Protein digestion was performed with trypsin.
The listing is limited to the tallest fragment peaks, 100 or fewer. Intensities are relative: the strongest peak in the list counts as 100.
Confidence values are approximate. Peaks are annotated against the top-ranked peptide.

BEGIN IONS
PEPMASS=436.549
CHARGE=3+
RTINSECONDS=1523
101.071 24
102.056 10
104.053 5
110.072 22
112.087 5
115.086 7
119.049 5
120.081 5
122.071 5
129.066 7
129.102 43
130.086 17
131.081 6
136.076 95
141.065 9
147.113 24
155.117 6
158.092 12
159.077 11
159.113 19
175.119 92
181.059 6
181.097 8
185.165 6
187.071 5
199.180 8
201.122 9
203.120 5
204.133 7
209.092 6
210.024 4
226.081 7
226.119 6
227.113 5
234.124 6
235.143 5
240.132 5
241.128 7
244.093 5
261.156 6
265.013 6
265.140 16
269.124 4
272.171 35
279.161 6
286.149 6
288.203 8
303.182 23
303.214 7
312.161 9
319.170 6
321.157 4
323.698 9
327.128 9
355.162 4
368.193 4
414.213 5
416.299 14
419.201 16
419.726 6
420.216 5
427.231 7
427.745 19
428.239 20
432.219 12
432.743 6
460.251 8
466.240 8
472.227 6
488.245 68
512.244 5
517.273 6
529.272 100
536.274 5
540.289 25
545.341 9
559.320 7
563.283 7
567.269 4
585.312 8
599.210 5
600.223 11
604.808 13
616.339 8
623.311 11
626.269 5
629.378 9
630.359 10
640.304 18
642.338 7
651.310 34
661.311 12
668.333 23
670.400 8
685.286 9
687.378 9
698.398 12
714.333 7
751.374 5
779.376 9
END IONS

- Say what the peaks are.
  Q immonium at 101.071, E immonium at 102.056, R-NH3 immonium at 112.087, Y immonium at 136.076, y1-NH3 at 158.092, y1 at 175.119, b2-NH3 at 241.128, y4^2 at 265.140, y2-NH3 at 286.149, y2 at 303.182, internal-QPE at 355.162, y3-H2O at 414.213, y3 at 432.219, a4 at 460.251, b4 at 488.245, y4-NH3 at 512.244, y4 at 529.272, b9^2 at 567.269, a5 at 623.311, y5-NH3 at 640.304, b5 at 651.310, a6 at 751.374, b6 at 779.376

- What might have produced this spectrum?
  TRTEYQPEQR 0.99

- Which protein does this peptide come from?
  Neuronal vesicle trafficking-associated protein 2 (Nsg2, P47759), residues 48 to 57.

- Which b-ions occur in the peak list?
  b4, b5, b6 and b9.

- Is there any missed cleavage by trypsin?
  n = 1; after R2.